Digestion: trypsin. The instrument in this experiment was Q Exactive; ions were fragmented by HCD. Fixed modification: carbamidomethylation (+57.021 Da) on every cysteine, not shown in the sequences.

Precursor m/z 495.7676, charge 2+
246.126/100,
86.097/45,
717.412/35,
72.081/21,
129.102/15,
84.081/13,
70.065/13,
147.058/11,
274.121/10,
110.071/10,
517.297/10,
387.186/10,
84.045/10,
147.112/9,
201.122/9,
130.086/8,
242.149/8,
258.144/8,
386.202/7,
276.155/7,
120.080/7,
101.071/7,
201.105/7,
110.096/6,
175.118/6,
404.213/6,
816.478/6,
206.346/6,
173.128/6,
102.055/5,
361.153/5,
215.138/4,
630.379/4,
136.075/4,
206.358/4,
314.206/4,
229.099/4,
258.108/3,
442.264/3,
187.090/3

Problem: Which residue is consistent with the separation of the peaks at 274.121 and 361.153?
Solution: The match is serine (S): gap 87.032, residue mass 87.032.

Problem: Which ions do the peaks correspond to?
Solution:
147.112: y(1)
276.155: y(2)
404.213: y(3)
517.297: y(4)
630.379: y(5)
717.412: y(6)
816.478: y(7)
274.121: b(2)
361.153: b(3)
129.102: y(1)-H2O
130.086: y(1)-NH3
258.144: y(2)-H2O
386.202: y(3)-H2O
387.186: y(3)-NH3
147.058: a(1)
246.126: a(2)
173.128: int SL-CO
201.122: int SL
242.149: int LQ
258.108: int QE
314.206: int SLL
442.264: int SLLQ
72.081: imm(V)
84.045: imm(E-H2O)
84.081: imm(K-NH3)
86.097: imm(L/I)
101.071: imm(Q)
102.055: imm(E)

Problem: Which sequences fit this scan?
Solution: {"(carb)-MVSLLQEK": "85%"}

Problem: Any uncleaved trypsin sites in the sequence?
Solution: The peptide contains none.

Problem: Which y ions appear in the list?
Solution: y1, y2, y3, y4, y5, y6 and y7.

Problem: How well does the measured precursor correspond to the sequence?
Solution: The m/z should be 495.7681 in theory, so the error is -0.9 ppm.

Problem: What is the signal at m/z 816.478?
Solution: m/z 816.478 is due to y(7), that is, the last 7 residues (VSLLQEK), charge 1+.